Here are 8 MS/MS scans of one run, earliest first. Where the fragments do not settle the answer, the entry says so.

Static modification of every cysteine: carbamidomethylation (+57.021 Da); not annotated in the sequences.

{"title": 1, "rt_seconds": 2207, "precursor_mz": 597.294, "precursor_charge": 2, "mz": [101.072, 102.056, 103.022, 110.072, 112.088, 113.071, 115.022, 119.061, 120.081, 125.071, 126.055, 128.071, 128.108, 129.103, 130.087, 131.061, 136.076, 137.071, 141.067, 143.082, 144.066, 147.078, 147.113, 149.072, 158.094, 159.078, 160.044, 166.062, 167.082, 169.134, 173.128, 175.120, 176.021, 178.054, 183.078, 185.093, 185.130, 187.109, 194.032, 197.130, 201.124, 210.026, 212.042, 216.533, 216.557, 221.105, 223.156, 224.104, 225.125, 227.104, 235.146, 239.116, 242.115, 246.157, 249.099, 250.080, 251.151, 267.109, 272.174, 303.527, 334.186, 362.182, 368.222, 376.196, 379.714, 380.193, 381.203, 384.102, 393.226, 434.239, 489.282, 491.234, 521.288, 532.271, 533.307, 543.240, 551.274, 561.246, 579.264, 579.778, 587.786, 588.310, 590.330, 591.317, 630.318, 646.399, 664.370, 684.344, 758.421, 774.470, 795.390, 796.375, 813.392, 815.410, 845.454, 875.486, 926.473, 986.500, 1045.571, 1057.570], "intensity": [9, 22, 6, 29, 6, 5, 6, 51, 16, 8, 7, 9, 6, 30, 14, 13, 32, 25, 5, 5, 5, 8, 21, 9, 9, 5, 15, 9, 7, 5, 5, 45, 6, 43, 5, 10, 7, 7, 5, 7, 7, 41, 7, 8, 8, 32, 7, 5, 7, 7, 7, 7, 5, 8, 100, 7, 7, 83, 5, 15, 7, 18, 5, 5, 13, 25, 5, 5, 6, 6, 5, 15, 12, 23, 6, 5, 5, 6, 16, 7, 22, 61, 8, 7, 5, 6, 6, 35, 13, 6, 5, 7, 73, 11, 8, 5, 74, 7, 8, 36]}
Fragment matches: 101.072: imm. Q; 102.056: a1; 110.072: imm. H; 112.088: imm. R-NH3; 120.081: imm. F; 136.076: imm. Y; 158.094: y1-NH3; 175.120: y1; 223.156: internal HI-CO; 239.116: a2; 246.157: y2; 249.099: b2-H2O; 251.151: internal HI; 267.109: b2; 362.182: b3-H2O; 376.196: y3-NH3; 380.193: b3; 393.226: y3; 521.288: y4; 532.271: y8++; 587.786: precursor-H2O++; 684.344: y5; 795.390: y6-H2O; 796.375: y6-NH3; 813.392: y6; 926.473: y7
Likeliest peptide: EHIEYQFAR selected as M+1
Confidence in the match: firm, 99%
Modified residues: none
Formula: C54H77N15O16
Share of listed intensity explained: 46%
Precursor neutral mass: 1192.573 Da (M+1 peak)

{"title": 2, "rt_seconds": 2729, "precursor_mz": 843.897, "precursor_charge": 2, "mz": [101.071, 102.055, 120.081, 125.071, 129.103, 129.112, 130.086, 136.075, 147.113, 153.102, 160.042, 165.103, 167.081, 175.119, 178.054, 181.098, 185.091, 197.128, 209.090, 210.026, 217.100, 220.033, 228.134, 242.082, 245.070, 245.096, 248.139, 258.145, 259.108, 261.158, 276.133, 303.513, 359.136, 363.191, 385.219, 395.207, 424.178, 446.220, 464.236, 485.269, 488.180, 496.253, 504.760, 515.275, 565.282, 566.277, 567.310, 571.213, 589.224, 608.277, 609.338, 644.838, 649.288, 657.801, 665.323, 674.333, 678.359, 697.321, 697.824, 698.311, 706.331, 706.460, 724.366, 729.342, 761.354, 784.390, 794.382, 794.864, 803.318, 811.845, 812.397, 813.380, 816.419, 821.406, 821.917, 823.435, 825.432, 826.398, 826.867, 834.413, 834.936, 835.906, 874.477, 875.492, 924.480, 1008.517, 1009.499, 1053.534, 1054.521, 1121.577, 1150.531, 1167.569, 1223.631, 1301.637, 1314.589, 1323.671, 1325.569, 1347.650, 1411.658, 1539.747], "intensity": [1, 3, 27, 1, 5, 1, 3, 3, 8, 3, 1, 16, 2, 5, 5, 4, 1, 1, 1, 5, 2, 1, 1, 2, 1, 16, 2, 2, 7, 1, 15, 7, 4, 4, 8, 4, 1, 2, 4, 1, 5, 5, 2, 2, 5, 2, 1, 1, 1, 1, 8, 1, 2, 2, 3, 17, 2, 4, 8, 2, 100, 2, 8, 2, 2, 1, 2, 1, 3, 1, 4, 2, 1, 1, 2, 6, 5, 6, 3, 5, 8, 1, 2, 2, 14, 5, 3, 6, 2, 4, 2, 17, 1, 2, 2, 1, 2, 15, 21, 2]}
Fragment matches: -
Likeliest peptide: no reliable match
Precursor neutral mass: 1685.779 Da

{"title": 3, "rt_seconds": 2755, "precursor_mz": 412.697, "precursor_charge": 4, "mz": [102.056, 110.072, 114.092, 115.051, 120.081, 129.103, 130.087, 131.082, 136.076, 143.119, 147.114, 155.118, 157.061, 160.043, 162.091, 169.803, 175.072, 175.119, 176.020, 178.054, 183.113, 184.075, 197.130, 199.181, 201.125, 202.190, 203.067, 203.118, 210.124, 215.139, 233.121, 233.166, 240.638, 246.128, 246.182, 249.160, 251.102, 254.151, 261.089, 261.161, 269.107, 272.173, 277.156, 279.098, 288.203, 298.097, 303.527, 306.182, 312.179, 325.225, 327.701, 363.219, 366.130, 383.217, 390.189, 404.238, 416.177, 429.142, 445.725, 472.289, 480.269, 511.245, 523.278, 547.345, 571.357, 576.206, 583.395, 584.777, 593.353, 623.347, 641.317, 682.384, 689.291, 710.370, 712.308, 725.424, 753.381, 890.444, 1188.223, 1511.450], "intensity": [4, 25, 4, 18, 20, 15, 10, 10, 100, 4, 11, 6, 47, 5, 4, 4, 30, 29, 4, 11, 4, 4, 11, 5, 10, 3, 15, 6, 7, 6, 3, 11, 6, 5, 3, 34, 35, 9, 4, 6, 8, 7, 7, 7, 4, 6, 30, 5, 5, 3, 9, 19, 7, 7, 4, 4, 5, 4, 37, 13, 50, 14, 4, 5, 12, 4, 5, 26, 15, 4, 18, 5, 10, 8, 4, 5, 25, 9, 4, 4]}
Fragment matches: 110.072: imm. H; 120.081: imm. F; 136.076: imm. Y; 175.072: a2; 175.119: y1; 203.067: b2; 233.166: internal LF-CO; 240.638: y4++; 249.160: internal YL-CO; 251.102: internal DY-CO; 261.161: internal LF; 269.107: internal MH; 277.156: internal YL; 279.098: internal DY; 298.097: internal HC; 312.179: y2; 366.130: b3; 383.217: y3; 390.189: y9+++; 416.177: internal FMH; 445.725: y7++; 480.269: y4; 511.245: y8++; 576.206: internal FMHC; 584.777: y9++; 593.353: y5; 641.317: y10++; 753.381: y6; 890.444: y7
Likeliest peptide: SDYLFMHCLPAHR selected as M+1
Confidence in the match: firm, 99%
Modified residues: only the fixed ones
Formula: C73H107N21O19S2
Share of listed intensity explained: 58%
Precursor neutral mass: 1646.759 Da (M+1 peak)

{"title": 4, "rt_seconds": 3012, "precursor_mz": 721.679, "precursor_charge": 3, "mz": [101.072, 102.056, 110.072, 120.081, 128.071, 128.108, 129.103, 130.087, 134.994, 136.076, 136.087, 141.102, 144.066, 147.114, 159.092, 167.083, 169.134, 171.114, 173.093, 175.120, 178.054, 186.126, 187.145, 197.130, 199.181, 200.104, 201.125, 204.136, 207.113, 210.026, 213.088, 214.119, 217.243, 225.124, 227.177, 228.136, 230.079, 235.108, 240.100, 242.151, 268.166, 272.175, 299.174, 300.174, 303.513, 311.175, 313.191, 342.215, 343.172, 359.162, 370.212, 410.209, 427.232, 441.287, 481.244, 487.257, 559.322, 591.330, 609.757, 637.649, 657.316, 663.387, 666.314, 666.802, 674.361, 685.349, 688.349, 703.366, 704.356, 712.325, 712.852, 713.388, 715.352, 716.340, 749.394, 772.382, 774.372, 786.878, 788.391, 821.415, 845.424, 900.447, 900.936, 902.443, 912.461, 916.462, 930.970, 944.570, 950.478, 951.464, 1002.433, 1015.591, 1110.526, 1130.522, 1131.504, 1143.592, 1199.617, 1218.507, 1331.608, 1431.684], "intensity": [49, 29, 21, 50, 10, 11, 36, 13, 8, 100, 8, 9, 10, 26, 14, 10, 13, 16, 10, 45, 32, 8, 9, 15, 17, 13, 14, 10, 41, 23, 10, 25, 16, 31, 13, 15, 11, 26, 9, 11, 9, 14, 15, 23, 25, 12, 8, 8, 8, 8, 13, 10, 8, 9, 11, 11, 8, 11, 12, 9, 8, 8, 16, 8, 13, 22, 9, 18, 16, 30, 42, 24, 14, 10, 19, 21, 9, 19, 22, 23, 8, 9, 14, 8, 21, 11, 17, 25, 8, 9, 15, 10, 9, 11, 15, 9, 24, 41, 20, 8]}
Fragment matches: 101.072: imm. Q; 102.056: imm. E; 110.072: imm. H; 120.081: imm. F; 136.076: imm. Y; 175.120: y1; 207.113: a2; 228.136: internal GGI; 235.108: b2; 242.151: internal GIA; 299.174: internal GGIA; 313.191: internal GIAA; 343.172: y5++; 609.757: y10++; 666.314: y11++; 685.349: y5; 715.352: precursor-H2O+++; 772.382: y6; 786.878: y14++; 900.447: y17++; 1002.433: y8; 1143.592: b12-NH3; 1218.507: y10; 1331.608: y11
Likeliest peptide: YAQGGIAAVISEDDSPEFHR selected as M+1
Confidence in the match: good, 85%
Also possible: YAQ[+0.9840]GGIAAVISEDDSPEFHR [speculative, 5%]
Deamidation and a 13C precursor both add about 1 Da.
Modified residues: none
Formula: C94H140N26O33
Share of listed intensity explained: 36%
Precursor neutral mass: 2162.015 Da (M+1 peak)

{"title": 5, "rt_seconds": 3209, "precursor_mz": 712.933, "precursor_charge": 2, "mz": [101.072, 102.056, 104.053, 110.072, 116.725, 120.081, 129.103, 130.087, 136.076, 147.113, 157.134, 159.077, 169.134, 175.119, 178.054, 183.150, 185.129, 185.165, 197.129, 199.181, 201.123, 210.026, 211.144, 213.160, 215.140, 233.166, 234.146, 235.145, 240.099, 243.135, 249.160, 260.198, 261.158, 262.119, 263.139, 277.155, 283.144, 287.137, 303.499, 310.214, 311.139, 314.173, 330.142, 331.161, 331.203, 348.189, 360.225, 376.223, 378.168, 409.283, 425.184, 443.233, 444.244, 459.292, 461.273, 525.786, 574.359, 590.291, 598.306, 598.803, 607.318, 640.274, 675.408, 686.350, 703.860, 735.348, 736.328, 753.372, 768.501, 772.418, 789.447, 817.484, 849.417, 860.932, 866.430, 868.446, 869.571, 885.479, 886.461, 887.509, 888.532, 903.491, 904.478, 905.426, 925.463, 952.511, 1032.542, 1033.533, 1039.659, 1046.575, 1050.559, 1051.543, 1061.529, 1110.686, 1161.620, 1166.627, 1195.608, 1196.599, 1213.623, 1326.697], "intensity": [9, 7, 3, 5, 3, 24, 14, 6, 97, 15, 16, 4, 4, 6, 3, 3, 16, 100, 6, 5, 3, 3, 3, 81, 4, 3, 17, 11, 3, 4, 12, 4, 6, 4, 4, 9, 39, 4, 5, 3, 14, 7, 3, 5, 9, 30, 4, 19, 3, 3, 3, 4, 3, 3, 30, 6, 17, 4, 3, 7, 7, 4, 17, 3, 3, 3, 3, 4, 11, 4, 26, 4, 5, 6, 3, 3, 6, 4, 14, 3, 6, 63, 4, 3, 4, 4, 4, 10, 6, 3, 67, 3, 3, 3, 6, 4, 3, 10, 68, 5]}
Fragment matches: 102.056: imm. E; 129.103: y1-H2O; 130.087: y1-NH3; 147.113: y1; 157.134: a2; 185.129: b2; 261.158: y2; 314.173: b3; 360.225: y3; 459.292: y4; 768.501: y7; 1039.659: y10; 1110.686: y11
Likeliest peptide: ALEAGLTPIVVVNK selected as M+1
Confidence in the match: fair, 65%
Also possible: other [speculative, 35%]
Precursor neutral mass: 1423.851 Da (M+1 peak)

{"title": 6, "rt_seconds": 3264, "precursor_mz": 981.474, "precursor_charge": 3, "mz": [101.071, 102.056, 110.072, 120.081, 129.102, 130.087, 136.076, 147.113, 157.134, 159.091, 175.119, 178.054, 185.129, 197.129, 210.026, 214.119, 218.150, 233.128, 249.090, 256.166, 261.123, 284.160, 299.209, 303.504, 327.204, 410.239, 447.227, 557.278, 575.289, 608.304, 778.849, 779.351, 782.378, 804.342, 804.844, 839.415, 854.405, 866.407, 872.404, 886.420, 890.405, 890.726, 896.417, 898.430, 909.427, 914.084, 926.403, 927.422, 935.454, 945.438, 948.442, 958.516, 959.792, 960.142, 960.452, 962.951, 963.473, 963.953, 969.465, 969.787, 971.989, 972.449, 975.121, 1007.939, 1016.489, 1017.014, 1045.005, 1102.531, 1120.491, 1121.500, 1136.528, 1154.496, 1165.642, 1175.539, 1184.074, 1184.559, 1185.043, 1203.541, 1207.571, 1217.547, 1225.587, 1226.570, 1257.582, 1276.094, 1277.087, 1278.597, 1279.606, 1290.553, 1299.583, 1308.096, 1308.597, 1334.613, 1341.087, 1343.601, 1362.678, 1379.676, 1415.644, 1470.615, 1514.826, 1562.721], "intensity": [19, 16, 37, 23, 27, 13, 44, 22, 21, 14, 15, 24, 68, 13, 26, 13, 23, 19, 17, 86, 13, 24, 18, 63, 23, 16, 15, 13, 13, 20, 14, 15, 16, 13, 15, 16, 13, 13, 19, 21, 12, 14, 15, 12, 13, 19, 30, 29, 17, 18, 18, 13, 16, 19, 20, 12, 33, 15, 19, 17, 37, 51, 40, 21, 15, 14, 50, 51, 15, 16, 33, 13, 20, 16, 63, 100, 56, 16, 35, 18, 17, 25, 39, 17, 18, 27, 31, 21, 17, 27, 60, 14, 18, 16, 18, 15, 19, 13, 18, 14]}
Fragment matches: 102.056: imm. E; 110.072: imm. H; 120.081: imm. F; 129.102: y1-H2O; 130.087: y1-NH3; 136.076: imm. Y; 147.113: y1; 157.134: a2; 185.129: b2; 214.119: internal AAA; 218.150: y2; 256.166: b3; 299.209: a4; 327.204: b4; 410.239: b5-H2O; 557.278: b6-H2O; 575.289: b6; 608.304: y5; 935.454: y9; 960.452: b20++; 975.121: precursor-H2O+++; 1016.489: y21++; 1045.005: y22++; 1102.531: y23++; 1136.528: y12; 1175.539: y24-NH3++; 1184.074: y24++; 1207.571: y13; 1257.582: y25++; 1276.094: y26-CH4SO++; 1278.597: y14; 1279.606: y14 13C; 1299.583: y26-NH3++; 1308.096: y26++; 1308.597: y26++ 13C; 1334.613: y27-H2O++; 1343.601: y27++; 1379.676: b14; 1415.644: y15; 1562.721: y16
Likeliest peptide: LAAATM[+15.9949]YDGGADIIFHAAGGSGNGVFNEAK selected as M+1
Confidence in the match: firm, 99%
Modified residues: oxidation on M6
Formula: C128H193N35O43S
Share of listed intensity explained: 47%
Precursor neutral mass: 2941.400 Da (M+1 peak)

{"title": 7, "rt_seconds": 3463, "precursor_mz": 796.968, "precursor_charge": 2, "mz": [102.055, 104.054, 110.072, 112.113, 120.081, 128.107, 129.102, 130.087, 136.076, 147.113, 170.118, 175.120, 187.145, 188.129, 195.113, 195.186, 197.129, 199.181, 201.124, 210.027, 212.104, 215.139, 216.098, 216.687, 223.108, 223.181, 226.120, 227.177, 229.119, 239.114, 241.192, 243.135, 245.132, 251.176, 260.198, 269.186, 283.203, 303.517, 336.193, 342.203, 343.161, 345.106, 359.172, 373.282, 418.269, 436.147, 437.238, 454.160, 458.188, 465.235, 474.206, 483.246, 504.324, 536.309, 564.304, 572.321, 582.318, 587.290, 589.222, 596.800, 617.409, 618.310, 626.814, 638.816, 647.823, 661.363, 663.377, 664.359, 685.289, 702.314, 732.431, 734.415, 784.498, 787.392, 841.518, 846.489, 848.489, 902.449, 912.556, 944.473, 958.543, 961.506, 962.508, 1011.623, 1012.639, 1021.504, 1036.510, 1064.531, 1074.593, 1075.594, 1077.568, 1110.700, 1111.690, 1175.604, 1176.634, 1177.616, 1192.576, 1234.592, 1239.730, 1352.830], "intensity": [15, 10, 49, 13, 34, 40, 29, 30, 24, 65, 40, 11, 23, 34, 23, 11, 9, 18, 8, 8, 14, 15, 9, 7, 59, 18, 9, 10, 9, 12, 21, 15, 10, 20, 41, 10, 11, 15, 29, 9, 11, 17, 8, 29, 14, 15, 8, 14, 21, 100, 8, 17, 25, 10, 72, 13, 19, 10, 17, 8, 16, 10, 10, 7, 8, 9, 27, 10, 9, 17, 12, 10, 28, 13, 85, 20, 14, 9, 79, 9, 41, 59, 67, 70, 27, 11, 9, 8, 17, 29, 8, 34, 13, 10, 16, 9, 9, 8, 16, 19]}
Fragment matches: 102.055: imm. E; 129.102: y1-H2O; 130.087: y1-NH3; 147.113: y1; 223.108: b2-H2O; 226.120: internal AGP; 260.198: y2; 336.193: b3-H2O; 342.203: internal LEV; 418.269: y4; 465.235: b4-H2O; 483.246: b4; 564.304: b5-H2O; 582.318: b5; 663.377: b6-H2O; 734.415: b7-H2O; 784.498: y8; 841.518: y9; 912.556: y10; 1011.623: y11; 1110.700: y12; 1239.730: y13; 1352.830: y14
Likeliest peptide: [+42.0106]-TPLEVVAGPLGVTGLK
Confidence in the match: tentative, 40%
Also possible: other [tentative, 60%]
Precursor neutral mass: 1591.921 Da

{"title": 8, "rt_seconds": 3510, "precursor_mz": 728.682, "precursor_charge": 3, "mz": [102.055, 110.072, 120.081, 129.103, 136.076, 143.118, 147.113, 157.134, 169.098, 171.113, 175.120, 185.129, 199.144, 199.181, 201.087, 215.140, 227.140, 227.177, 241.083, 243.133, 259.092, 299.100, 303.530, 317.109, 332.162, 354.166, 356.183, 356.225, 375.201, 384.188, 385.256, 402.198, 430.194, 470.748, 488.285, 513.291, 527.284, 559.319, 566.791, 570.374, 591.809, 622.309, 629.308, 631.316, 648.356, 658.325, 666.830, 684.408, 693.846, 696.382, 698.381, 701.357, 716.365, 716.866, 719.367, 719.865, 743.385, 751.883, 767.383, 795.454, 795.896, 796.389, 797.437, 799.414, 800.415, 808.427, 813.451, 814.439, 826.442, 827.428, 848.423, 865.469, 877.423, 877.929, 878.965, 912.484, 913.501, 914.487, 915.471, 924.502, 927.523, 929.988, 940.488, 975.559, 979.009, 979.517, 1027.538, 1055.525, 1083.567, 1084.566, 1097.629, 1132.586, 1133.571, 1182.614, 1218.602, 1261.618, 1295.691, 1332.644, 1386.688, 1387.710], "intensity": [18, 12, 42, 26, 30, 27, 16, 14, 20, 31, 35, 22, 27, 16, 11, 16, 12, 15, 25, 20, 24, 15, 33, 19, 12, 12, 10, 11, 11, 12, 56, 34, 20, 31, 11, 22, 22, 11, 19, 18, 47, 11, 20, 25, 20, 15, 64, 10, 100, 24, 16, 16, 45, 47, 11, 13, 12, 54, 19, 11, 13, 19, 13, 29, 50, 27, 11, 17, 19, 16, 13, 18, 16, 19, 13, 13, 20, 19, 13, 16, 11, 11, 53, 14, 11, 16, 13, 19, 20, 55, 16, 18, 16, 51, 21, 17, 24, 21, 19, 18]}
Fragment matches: 102.055: imm. E; 110.072: imm. H; 120.081: imm. F; 129.103: y1-H2O; 136.076: imm. Y; 147.113: y1; 299.100: b4-H2O; 317.109: b4; 375.201: y4; 402.198: a5; 430.194: b5; 488.285: y5; 559.319: y6; 693.846: y13++; 696.382: y7; 767.383: y14++; 795.454: y8; 795.896: y15++; 877.423: y16++; 877.929: y16++ 13C; 924.502: y9; 1055.525: y10; 1218.602: y11; 1386.688: y13
Likeliest peptide: N[+0.9840]GSGLYGFPAYMEVHALGGNK selected as M+1
Confidence in the match: good, 90%
Modified residues: deamidation on N1
Formula: C98H143N25O30S
Share of listed intensity explained: 24%
Precursor neutral mass: 2183.024 Da (M+1 peak)

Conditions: The sample was prepared from Cohnella sp. A xanthan-degrading Cohnella sp. isolate from spoiled food thickener was grown on LB, glucose mineral medium or xanthan mineral medium. Culture supernatant secretomes (three biological replicates per medium) were compared by label-free proteomics to find xanthan-induced enzymes, leading to the xanthanase CspXan9 and its novel CBM66 xanthan-binding module. Sample conditions: strain: 56 VKM B-36720; genome: JAZDQE000000000; material: culture supernatant (secretome); extract: in-gel tryptic digest. Proteolytic enzyme: trypsin. Instrument: Q Exactive HF; fragmentation: HCD.